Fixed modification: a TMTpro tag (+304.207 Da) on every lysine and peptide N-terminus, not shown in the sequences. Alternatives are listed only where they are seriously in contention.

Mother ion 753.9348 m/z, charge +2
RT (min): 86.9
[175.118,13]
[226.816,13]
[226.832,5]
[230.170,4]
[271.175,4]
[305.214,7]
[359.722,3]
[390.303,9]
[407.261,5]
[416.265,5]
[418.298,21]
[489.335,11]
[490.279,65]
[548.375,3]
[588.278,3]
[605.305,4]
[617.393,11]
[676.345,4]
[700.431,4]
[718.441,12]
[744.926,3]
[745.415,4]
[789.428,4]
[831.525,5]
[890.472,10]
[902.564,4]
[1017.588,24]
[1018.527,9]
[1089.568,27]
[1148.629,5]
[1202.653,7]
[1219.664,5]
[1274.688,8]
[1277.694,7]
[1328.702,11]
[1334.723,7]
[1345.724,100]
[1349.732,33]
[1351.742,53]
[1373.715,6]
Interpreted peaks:
m/z 175.12: y1
m/z 490.28: y4
m/z 605.31: y5
m/z 676.35: y6
m/z 789.43: y7
m/z 890.47: y8
m/z 1018.53: y9
m/z 1089.57: y10
m/z 418.30: b1
m/z 489.34: b2
m/z 617.39: b3
m/z 718.44: b4
m/z 831.53: b5
m/z 902.56: b6
m/z 1017.59: b7
m/z 1148.63: b8
m/z 1219.66: b9
m/z 271.18: y2-NH3
m/z 588.28: y5-NH3
m/z 700.43: b4-H2O
m/z 390.30: a1
m/z 744.93: precursor-H2O^2+
m/z 745.42: precursor-NH3^2+
m/z 305.21: intact tag
Top hit: LAQTIADMALR (99%)
Modifications: only the fixed ones
Elemental formula: C59[13C]7H116N16[15N]2O19S
Cleavages seen: 10 of 10
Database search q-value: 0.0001
Observed mass: 1505.855 Da

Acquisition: The proteins underwent trypsin digestion. These spectra were measured on Orbitrap Fusion Lumos.